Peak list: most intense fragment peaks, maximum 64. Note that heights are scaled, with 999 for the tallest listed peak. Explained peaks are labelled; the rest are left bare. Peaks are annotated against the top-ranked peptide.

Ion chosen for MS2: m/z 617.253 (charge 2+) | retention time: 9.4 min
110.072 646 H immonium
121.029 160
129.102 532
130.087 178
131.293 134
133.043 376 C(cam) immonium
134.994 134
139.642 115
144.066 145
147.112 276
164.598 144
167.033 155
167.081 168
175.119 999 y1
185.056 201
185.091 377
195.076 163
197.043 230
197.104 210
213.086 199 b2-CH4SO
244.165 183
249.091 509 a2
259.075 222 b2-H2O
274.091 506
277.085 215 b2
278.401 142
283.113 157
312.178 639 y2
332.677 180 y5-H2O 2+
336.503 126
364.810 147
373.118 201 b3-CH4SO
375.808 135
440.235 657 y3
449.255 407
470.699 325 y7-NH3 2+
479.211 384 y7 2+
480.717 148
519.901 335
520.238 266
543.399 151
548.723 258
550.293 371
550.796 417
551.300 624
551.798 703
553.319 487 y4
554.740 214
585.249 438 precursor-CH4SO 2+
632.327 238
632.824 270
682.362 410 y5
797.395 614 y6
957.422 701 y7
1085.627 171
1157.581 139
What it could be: {"M(+15.99)EC(+57.02)DEIQHR": "very strong, 99%"}
Mods: oxidation on M1 and carbamidomethylation on C3
Molecular formula: C47H76N16O19S2
Monoisotopic mass: 1232.4914 Da
Backbone bonds with an ion: 7 of 8
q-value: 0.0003
Source protein: Leucine-rich repeat-containing protein DDB_G0290503 isoform X1 (LOC106569441, A0ABM3CUI0)
Protein's organism: Salmo salar
Measured neutral mass: 1232.491 Da
Residues whose order the peaks leave open: M1-E2

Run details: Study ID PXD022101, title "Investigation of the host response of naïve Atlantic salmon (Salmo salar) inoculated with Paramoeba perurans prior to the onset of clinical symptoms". The analysed material came from Salmo salar. The sample: material: blood serum. Protease used: trypsin. Run on Q Exactive, fragmented with HCD.